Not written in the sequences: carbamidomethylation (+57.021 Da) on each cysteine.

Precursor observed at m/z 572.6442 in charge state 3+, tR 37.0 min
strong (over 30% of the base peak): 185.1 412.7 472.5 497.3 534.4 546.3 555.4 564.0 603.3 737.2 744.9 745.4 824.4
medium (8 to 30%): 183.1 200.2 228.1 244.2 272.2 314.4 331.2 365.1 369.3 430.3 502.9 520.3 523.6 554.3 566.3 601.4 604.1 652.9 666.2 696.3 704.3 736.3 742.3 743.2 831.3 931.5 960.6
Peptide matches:
1) INPSVNPGISPAHGVTR, probability 0.90
PTMs: none | Calculated mass: 1714.9115 Da | Precursor mass error: -0.4 ppm | Cleavages seen: 7 of 16 | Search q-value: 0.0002 | From protein: Nuclear receptor coactivator 1 (Ncoa1, P70365) | Position in protein: 386-402 | Taxon: Mus musculus | Neutral mass: 1714.911 Da
Explained peaks: 200.2 (a2) | 228.1 (b2) | 369.3 (y7++) | 412.7 (y8++) | 546.3 (y11++) | 603.3 (y12++) | 652.9 (y13++) | 696.3 (y14++) | 704.3 (b7-H2O) | 737.2 (y7) | 744.9 (y15++) | 824.4 (y8)

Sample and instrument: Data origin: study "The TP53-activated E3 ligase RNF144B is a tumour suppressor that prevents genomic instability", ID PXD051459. In terms of species, the sample is from Mus musculus. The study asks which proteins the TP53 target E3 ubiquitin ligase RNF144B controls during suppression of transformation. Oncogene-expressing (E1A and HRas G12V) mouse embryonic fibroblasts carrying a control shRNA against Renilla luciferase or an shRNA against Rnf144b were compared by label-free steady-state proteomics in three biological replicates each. Digestion was done with trypsin. Peptides were fragmented with HCD and the spectra were recorded on Orbitrap Eclipse. Low-resolution MS/MS; allow 0.5 m/z on fragment masses.